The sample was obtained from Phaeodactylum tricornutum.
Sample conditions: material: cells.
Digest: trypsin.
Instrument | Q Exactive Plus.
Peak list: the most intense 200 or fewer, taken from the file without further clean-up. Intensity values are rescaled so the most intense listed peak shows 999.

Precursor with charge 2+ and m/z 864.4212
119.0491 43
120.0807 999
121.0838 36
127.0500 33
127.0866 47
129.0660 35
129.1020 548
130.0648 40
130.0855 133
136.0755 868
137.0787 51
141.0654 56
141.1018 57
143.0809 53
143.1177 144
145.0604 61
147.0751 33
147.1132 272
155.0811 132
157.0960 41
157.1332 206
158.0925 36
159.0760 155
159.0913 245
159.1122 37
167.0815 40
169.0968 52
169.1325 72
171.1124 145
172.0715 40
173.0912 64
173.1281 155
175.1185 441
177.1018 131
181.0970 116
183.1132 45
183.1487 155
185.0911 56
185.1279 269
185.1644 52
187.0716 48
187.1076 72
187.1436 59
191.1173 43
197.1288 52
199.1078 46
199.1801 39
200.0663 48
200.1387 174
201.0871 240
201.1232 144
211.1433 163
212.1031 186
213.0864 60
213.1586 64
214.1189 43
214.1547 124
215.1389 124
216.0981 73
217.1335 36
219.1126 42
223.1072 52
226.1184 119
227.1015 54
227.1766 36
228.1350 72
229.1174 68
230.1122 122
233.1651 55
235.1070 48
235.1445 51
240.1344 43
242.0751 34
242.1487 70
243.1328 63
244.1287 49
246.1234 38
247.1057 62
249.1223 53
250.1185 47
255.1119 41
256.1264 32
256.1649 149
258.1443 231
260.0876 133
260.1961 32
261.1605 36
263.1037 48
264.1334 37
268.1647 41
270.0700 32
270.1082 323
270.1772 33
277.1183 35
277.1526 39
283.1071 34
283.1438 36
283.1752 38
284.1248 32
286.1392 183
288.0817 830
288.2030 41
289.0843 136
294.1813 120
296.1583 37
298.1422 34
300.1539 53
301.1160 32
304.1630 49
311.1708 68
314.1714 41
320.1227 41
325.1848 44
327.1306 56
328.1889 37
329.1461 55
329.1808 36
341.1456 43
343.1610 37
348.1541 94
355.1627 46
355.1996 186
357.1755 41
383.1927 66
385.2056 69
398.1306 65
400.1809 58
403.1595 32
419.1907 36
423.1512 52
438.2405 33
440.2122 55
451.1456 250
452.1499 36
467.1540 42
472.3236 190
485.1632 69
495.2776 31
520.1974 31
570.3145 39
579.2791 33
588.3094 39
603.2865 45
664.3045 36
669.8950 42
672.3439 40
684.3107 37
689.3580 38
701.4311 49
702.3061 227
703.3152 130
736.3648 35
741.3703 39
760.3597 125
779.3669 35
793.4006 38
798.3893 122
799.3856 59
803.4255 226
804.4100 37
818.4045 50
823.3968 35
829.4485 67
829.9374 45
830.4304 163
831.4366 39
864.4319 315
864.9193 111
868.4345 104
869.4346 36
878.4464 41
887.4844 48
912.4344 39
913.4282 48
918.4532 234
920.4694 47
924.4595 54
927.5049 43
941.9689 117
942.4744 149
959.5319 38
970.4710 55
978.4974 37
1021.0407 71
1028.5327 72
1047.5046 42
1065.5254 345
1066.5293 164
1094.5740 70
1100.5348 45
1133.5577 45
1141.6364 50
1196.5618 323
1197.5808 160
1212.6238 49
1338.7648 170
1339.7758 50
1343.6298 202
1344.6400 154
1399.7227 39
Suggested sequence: ALAEFMFDSEDALIR [0.99]
Formula: C77H118N18O25S | Mass error: +2.4 ppm | Matched intensity: 22% | Bond coverage: 10 of 14 | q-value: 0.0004 | Protein: Clp R domain-containing protein (PHATR_25856, B5Y5I5) | Protein positions: 730-744 | Species: Phaeodactylum tricornutum | Residues whose order the peaks leave open: A1-L2, S9-D11, A12-L13
Peak identities: 120.0807 Imm-F, 121.0838 Imm-F M+1, 157.1332 a2, 158.0925 y1-NH3, 175.1185 y1, 185.1279 b2, 256.1649 b3, 288.2030 y2, 296.1583 internal LAE-H2O, 300.1539 internal DAL, 314.1714 internal LAE, 348.1541 internal AEF, 385.2056 b4, 472.3236 y4, 803.4255 y7, 918.4532 y8, 1047.5046 y9-H2O, 1065.5254 y9, 1066.5293 y9 M+1, 1196.5618 y10, 1343.6298 y11, 1344.6400 y11 M+1